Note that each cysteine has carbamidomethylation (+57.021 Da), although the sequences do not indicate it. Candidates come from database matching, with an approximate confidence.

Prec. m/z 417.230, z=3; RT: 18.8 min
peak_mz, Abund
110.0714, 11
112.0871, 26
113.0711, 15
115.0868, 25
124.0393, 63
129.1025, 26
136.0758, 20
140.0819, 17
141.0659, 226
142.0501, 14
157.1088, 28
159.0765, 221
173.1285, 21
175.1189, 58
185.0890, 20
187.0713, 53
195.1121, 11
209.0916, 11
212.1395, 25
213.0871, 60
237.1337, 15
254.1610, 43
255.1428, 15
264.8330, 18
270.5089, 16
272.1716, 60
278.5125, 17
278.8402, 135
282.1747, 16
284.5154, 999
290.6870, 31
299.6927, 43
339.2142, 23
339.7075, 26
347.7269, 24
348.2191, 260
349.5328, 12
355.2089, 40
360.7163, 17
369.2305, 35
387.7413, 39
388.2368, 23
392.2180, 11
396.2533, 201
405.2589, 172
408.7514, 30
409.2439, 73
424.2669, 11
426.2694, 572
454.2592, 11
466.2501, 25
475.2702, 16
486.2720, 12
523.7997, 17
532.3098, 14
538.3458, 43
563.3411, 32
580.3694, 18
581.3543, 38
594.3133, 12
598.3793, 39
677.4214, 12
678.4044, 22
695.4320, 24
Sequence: GEPDPRGLRPR
Certainty: moderate
Also possible: GEPDRPGLRPR (very weak)
The peaks leave doubt about the order of one residue pair.
Ions assigned, assuming the first: 112.09 [R-NH3 immonium] | 157.11 [y1-H2O] | 159.08 [a2] | 175.12 [y1] | 187.07 [b2] | 254.16 [y2-H2O] | 255.14 [y2-NH3] | 272.17 [y2] | 299.69 [y5++] | 355.21 [y9+++] | 369.23 [y6-NH3++] | 424.27 [internal PRGL] | 426.27 [y7++] | 475.27 [y8-NH3++] | 523.80 [y9-NH3++] | 532.31 [y9++] | 580.37 [internal PRGLR] | 581.35 [y5-NH3] | 598.38 [y5] | 677.42 [internal PRGLRP]

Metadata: Conditions of this sample: run type: standard. The technique used to fragment the peptides was HCD. The sample consists of synthetic peptides.